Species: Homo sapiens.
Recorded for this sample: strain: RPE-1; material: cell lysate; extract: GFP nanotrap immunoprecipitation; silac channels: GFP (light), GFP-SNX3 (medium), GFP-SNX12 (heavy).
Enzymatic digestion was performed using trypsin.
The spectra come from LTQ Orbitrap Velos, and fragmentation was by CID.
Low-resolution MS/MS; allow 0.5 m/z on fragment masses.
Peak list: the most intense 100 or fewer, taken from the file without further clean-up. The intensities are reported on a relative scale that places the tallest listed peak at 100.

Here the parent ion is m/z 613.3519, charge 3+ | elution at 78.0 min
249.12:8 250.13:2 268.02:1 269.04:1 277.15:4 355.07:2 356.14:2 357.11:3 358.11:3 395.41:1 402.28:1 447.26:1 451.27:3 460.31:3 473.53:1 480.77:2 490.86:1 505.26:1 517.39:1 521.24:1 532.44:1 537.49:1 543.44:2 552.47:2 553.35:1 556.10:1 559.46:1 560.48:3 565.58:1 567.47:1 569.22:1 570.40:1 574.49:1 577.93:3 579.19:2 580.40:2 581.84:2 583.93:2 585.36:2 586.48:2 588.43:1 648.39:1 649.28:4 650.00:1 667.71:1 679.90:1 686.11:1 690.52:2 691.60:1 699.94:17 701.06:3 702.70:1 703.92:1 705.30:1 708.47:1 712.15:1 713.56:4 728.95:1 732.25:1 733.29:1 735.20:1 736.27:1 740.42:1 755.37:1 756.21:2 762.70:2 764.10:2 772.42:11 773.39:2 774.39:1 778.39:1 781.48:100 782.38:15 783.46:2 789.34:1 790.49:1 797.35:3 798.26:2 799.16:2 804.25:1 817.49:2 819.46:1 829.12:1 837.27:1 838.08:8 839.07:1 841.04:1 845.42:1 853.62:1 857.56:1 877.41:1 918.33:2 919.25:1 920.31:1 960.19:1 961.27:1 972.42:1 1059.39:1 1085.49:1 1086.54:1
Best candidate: YLYTLVITDK(+8)EK(+8)AEK(+8) 99%
Modifications: a heavy SILAC label on K10, a heavy SILAC label on K12 and a heavy SILAC label on K15
Explained intensity: 51%
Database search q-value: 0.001
From protein: Large ribosomal subunit protein eL38 (RPL38, P63173)
Protein positions: 41-55
Species: Homo sapiens
Measured neutral mass: 1837.034 Da
Marked peaks:
y3	355.07
y9++	543.44
y11++	649.28
y12++	699.94
y13++	781.48
y14++	838.08
b2	277.15
y13-H2O++	772.42
a2	249.12